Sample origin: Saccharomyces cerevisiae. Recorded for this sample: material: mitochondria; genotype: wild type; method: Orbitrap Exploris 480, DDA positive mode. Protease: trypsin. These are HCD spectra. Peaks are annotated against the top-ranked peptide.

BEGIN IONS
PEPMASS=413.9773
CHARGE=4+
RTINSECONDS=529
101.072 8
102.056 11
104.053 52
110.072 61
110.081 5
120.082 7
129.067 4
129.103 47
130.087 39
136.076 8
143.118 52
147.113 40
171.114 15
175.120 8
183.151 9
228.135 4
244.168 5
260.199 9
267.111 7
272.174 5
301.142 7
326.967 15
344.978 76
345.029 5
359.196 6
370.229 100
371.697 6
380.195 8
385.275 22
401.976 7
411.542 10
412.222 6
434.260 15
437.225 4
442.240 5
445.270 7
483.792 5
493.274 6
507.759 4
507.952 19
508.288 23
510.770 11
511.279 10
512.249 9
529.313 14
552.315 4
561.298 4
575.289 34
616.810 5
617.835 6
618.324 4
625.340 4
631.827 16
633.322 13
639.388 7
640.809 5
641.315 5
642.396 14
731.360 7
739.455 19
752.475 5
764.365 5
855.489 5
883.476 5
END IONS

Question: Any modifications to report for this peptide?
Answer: Negative.

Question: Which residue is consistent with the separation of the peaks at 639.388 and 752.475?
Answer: The residue mass of leucine or isoleucine (L/I) is 113.084, which matches the gap of 113.087.

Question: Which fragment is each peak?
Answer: y1 147.113 | y2 260.199 | y5 639.388 | y6 752.475 | y7++ 445.270 | y13+++ 507.952 | b7 764.365 | b8+++ 301.142 | b9++ 507.759 | b11++ 640.809 | y1-H2O 129.103 | y1-NH3 130.087 | internal-LHE 380.195 | imm(Q) 101.072 | imm(E) 102.056 | imm(M) 104.053 | imm(H) 110.072 | y13+++ isotope 508.288 | b11++ isotope 641.315

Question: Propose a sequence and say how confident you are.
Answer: MGRPQGHHLHELIK (confident, 99%)

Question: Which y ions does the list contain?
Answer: y1, y2, y5, y6, y7 and y13.

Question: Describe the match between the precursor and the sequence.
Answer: Taking 413.9755 as the calculated m/z, the error equals +4.3 ppm.

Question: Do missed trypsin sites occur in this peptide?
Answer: No missed sites.

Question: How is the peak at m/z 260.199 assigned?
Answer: m/z 260.199 = y2; the last 2 residues (IK), charge 1+.